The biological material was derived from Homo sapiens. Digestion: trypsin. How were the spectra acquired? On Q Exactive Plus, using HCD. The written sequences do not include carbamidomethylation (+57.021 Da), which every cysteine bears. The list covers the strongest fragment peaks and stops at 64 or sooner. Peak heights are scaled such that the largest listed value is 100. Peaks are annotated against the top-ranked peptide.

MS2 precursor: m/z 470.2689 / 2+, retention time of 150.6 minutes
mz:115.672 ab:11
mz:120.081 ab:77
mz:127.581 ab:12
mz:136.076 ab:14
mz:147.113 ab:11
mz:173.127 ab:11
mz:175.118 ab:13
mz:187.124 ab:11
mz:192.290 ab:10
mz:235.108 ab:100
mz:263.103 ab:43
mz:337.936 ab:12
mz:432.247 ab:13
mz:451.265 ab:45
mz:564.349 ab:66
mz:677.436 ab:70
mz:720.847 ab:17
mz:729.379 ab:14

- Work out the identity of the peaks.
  {"y1 +R": 175.118, "y3 +YL": 451.265, "y4 +L": 564.349, "y5 +L": 677.436, "b2 +DF": 263.103, "a2": 235.108, "imm. F": 120.081, "imm. Y": 136.076}

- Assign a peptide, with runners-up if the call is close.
  DFLLYLR, probability 0.99

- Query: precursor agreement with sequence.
  The m/z should be 470.2686 in theory, so the error is +0.7 ppm.

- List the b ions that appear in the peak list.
  b2.

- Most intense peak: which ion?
  The peak at m/z 235.108 comes from a2, that is, the first 2 residues (DF), charge 1+, minus CO.

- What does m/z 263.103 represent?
  m/z 263.103 represents b2, namely the first 2 residues (DF), charge 1+.